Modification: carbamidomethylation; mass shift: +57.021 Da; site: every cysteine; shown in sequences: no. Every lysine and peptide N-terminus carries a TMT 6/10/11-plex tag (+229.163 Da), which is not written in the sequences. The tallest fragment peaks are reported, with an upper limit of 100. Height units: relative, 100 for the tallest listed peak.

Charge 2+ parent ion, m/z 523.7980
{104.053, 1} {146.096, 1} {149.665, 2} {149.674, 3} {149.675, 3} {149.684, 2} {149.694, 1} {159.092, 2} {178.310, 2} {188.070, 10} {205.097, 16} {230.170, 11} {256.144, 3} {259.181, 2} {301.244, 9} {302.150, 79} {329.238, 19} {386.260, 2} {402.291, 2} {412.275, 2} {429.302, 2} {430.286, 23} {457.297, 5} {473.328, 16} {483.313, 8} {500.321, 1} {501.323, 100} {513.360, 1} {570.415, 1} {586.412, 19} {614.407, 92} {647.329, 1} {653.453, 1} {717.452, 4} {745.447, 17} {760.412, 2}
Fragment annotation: 104.053 -> Imm-M | 159.092 -> Imm-W | 205.097 -> y1 | 230.170 -> intact tag | 301.244 -> a1 | 302.150 -> y2 | 329.238 -> b1 | 402.291 -> a2 | 412.275 -> b2-H2O | 430.286 -> b2 | 473.328 -> a3 | 483.313 -> b3-H2O | 501.323 -> b3 | 586.412 -> a4 | 614.407 -> b4 | 717.452 -> a5 | 745.447 -> b5
Proposed sequence: VTALMPW (prob. 0.99)
PTMs: only the fixed ones
Chemical formula: C47[13C]4H80N9[15N]O11S
Theoretical neutral mass: 1045.5833 Da
Precursor error: -1.8 ppm
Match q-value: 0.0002
Neutral mass: 1045.581 Da
Cleavage: one end was not made by the enzyme

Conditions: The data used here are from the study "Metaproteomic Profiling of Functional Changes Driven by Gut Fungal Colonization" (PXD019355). The sample analysed here came from Mus musculus. Sample conditions: material: jejunal tissue. Protease for the digest: trypsin. MS2 spectra: HCD, acquired on Orbitrap Fusion Lumos.